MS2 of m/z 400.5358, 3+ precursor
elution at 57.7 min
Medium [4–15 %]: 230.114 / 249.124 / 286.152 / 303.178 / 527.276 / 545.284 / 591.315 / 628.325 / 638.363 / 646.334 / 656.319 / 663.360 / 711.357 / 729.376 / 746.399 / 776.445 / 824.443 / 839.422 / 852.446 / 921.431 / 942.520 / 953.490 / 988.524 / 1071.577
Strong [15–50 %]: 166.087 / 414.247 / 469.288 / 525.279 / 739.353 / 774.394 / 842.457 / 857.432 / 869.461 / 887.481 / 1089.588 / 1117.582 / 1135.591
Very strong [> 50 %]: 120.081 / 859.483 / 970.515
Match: REKMTQIM[+15.9949]F - 99%
PTMs: oxidation on M8
Elemental formula: C51H86N14O15S2
Calculated monoisotopic mass: 1198.5839 Da
Intensity explained: 57%
Bonds covered: 7 of 8
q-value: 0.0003
Neutral mass: 1198.586 Da
Order not shown by the fragments: R1-E2
What each peak is: 120.081 (immonium F); 166.087 (y1); 249.124 (y2-CH4SO); 286.152 (b2); 414.247 (b3); 527.276 (b4-H2O); 545.284 (b4); 591.315 (y5-CH4SO); 628.325 (b5-H2O); 646.334 (b5); 746.399 (a6); 774.394 (b6); 859.483 (a7); 869.461 (b7-H2O); 887.481 (b7); 970.515 (b8-CH4SO)

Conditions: Sampled organism(s): Homo sapiens. Enzyme: none (no digestion step). MS used: Orbitrap Ascend.